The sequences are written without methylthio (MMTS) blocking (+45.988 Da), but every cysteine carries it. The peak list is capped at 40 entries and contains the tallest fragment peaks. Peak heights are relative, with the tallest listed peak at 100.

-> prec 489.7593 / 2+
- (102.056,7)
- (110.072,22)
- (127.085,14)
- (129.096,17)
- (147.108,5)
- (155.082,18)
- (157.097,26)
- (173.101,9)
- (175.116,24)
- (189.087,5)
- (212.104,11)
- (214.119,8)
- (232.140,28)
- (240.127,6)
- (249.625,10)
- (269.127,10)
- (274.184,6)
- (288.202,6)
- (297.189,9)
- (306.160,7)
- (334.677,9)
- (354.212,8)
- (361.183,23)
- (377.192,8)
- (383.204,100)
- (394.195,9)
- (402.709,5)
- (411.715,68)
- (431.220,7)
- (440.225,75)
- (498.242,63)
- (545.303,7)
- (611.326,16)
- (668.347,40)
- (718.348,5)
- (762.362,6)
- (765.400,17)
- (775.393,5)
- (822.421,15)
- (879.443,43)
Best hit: VGGPGLHEGR
Certainty: confident
Mods: none | Calculated monoisotopic mass: 977.5043 Da | Matched intensity: 78% | Precursor neutral mass: 977.504 Da | Order not fixed by the main ion series: G9-R10
Ion assignments: 232.140 y_2+, 361.183 y_3+, 498.242 y_4+, 611.326 y_5+, 668.347 y_6+, 334.677 y_6++, 765.400 y_7+, 383.204 y_7++, 822.421 y_8+, 411.715 y_8++, 879.443 y_9+, 440.225 y_9++, 157.097 b_2+, 214.119 b_3+, 431.220 y_9-H2O++, 127.085 GP-CO internal, 155.082 GP internal, 212.104 GGP internal, 102.056 immonium E, 110.072 immonium H

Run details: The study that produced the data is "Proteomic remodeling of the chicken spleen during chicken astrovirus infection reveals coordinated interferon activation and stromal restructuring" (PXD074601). Sample source (organism): Gallus gallus. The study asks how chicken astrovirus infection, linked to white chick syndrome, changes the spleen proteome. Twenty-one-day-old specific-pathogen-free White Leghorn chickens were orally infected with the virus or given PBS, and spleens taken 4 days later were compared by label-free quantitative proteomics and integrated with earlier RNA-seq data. The sample: strain: specific-pathogen-free White Leghorn; material: spleen; time: 4 days post-infection. Digestion: trypsin. Spectrometer: Q Exactive.